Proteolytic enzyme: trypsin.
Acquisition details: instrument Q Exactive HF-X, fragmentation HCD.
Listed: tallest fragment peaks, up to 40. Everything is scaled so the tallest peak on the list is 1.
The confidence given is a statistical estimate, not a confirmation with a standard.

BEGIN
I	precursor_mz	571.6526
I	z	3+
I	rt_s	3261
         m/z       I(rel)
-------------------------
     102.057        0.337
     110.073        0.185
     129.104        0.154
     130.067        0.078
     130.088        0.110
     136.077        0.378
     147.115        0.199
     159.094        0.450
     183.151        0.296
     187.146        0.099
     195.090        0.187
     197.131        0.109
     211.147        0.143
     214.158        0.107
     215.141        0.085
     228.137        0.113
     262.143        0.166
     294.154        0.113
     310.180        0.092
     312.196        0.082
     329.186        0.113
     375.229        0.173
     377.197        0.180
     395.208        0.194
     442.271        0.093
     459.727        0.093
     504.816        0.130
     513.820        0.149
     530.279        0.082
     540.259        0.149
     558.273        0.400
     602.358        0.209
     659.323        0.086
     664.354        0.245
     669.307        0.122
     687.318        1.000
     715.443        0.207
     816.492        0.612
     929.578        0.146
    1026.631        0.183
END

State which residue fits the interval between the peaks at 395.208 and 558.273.
gap=163.065; residue=tyrosine (Y); residue mass=163.063

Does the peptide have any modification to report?
The answer is no.

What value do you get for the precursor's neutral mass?
From (m/z − 1.00728) × 3 we get 1711.936 Da.

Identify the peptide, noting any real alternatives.
HGVTYEPLTLNILDK (99%)

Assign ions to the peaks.
102.057 -> imm(E), 110.073 -> imm(H), 129.104 -> y1-H2O, 130.088 -> y1-NH3, 136.077 -> imm(Y), 147.115 -> y1, 183.151 -> int PL-CO, 187.146 -> int LT-CO, 195.090 -> b2, 197.131 -> int LT-H2O, 211.147 -> int PL, 215.141 -> int LT, 228.137 -> int LN, 262.143 -> y2, 312.196 -> int PLT, 329.186 -> int TLN, 375.229 -> y3, 377.197 -> b4-H2O, 395.208 -> b4, 442.271 -> int LTLN, 504.816 -> y9-H2O++, 513.820 -> y9++, 530.279 -> a5, 540.259 -> b5-H2O, 558.273 -> b5, 602.358 -> y5, 659.323 -> a6, 669.307 -> b6-H2O, 687.318 -> b6, 715.443 -> y6, 816.492 -> y7, 929.578 -> y8, 1026.631 -> y9

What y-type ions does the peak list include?
y1, y2, y3, y5, y6, y7, y8 and y9.

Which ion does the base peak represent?
It is b6 at m/z 687.318: the first 6 residues (HGVTYE), charge 1+.